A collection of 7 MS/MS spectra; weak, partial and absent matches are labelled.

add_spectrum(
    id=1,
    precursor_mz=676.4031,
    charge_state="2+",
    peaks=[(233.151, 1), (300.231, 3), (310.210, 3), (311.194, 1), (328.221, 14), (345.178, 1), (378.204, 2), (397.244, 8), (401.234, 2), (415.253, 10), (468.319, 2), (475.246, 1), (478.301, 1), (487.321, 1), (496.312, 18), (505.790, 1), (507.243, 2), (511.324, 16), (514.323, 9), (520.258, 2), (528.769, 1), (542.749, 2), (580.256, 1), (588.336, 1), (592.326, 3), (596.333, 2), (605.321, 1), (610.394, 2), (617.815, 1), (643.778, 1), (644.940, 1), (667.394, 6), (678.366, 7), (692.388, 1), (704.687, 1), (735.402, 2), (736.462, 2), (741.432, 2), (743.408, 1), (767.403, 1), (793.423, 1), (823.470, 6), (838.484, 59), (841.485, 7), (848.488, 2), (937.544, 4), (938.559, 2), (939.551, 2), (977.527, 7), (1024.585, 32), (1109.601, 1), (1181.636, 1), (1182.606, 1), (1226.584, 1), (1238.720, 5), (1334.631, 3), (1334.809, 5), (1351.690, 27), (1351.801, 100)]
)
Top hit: LK(+86.04)SVPMVPPGIK (90%)
Calculated mass: 1350.7945 Da | Cleavages seen: 7 of 11
Annotation:
1351.801 parent
838.484 y8
1024.585 y10
496.312 b4-18
511.324 y5
328.221 b2
415.253 b3
514.323 b4
397.244 b3-18
841.485 b7
823.470 b7-18
667.394 parent-18^2
1238.720 y11
937.544 y9
300.231 a2
310.210 b2-18
610.394 y6
741.432 y7
311.194 b2-17

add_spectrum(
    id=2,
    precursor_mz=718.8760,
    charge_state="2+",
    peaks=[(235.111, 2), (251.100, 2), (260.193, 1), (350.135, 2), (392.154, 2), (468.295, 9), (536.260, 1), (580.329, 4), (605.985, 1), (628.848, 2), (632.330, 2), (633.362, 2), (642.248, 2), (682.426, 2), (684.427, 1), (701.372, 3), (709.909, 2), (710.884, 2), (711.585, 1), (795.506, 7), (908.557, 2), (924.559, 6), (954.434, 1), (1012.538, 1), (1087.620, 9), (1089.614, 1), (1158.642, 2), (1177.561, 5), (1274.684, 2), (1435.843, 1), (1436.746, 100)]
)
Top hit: YDAYELK(+86.04)HALK (90%)
Calculated mass: 1435.7347 Da | Cleavages seen: 7 of 10
Annotation:
1436.746 parent
1087.620 y8
468.295 y4
795.506 y6
924.559 y7
1177.561 b9
682.426 y5
1158.642 y9
251.100 a2
350.135 b3
642.248 b5
260.193 y2

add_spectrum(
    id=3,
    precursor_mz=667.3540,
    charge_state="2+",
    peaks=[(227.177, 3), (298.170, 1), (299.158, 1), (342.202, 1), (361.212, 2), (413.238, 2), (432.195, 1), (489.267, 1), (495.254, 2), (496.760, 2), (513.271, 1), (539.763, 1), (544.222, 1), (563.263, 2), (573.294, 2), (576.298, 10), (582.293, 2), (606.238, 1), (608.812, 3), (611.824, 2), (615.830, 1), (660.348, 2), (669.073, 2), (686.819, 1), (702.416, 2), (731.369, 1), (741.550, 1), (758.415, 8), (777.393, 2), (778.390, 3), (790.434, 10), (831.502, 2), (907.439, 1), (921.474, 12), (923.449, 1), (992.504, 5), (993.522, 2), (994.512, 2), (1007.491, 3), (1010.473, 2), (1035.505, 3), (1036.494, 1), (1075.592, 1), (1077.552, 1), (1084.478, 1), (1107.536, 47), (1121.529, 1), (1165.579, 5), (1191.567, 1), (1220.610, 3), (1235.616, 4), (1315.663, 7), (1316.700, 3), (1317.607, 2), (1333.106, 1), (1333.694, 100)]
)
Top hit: IIDAMK(+86.04)SQVDK (90%)
Calculated mass: 1332.6959 Da | Cleavages seen: 8 of 10
Annotation:
1107.536 y9
921.474 y7
576.298 y5
790.434 y6
758.415 b6
992.504 y8
227.177 b2
1220.610 y10
496.760 y8^2
361.212 y3
413.238 b4
342.202 b3
489.267 y4

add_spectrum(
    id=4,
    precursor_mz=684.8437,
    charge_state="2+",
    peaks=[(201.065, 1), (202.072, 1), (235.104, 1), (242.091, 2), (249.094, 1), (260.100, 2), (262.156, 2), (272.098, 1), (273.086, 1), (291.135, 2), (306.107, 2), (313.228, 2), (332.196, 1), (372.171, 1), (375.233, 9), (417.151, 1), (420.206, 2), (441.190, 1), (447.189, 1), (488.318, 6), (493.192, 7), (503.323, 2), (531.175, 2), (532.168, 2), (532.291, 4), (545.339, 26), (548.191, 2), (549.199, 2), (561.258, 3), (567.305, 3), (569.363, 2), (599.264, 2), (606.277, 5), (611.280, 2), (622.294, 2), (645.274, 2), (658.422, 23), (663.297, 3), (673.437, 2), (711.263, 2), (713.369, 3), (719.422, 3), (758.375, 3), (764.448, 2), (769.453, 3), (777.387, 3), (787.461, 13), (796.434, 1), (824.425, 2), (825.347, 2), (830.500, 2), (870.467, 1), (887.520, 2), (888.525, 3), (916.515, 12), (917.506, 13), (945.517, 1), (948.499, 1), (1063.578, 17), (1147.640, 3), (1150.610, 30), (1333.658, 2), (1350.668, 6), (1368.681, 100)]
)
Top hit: W(+31.99)SFEELGLLSR (90%)
Calculated mass: 1367.6721 Da | Cleavages seen: 8 of 10
Annotation:
1368.681 parent
1150.610 y10
545.339 y5
658.422 y6
1063.578 y9
787.461 y7
916.515 y8
375.233 y3
493.192 internal-SFEE
488.318 y4
532.291 y9^2
769.453 y7-18
306.107 b2
711.263 b5

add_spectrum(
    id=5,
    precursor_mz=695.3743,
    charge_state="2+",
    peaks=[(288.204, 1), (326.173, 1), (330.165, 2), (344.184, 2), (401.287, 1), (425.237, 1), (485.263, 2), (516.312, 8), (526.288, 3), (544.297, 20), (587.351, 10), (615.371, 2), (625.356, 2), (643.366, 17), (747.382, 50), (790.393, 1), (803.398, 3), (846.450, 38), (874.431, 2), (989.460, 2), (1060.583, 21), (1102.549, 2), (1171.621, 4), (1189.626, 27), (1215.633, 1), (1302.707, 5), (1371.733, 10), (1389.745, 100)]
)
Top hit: SLEK(+86.04)VC(+57.02)ADLIR (90%)
Calculated mass: 1388.7334 Da | Cleavages seen: 10 of 10
Annotation:
1389.745 parent
747.382 y6
846.450 y7
1189.626 y9
1060.583 y8
544.297 b4
643.366 b5
587.351 y5
516.312 y4
1302.707 y10
1171.621 y9-18
803.398 b6
526.288 b4-18
625.356 b5-18
615.371 a5
330.165 b3
874.431 b7
1102.549 b9
344.184 internal-EK(+86.04)
989.460 b8
326.173 internal-EK(+86.04)-18
401.287 y3
288.204 y2
1215.633 b10

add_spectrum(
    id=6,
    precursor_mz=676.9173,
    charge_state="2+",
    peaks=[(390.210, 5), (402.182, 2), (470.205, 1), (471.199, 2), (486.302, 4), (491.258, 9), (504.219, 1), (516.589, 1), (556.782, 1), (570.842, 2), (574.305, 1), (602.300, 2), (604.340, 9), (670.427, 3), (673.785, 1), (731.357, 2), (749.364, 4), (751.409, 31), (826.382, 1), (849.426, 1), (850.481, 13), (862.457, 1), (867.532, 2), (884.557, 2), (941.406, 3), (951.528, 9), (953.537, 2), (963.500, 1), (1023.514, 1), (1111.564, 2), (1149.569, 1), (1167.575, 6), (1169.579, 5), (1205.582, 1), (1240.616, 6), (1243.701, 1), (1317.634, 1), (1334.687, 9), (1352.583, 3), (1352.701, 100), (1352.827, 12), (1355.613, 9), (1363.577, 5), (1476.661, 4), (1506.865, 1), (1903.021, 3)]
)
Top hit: IVQQK(+86.04)ALPLTR (40%); else another sequence or form (60%)
Annotation:
1352.827 parent
486.302 y4
670.427 y6
884.557 y7
867.532 b7
570.842 y9^2

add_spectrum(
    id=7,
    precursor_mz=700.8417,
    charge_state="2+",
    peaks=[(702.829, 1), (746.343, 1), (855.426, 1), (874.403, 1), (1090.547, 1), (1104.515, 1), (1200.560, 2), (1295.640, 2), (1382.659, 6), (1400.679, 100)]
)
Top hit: K(+72.02)PTQQEAYQVH (40%); else another sequence or form (60%)
Annotation:
1400.679 parent
1200.560 y10
874.403 y7
746.343 y6
855.426 b7

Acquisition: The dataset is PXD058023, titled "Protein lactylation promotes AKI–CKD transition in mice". In terms of species, the sample is from Mus musculus. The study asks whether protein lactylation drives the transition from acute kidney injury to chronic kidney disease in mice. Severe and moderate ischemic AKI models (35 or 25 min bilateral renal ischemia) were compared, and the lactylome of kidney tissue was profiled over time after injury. Protease: trypsin. Instrument for these spectra: timsTOF Pro. Fragments with a clear isotope pattern were recalculated as singly charged ions.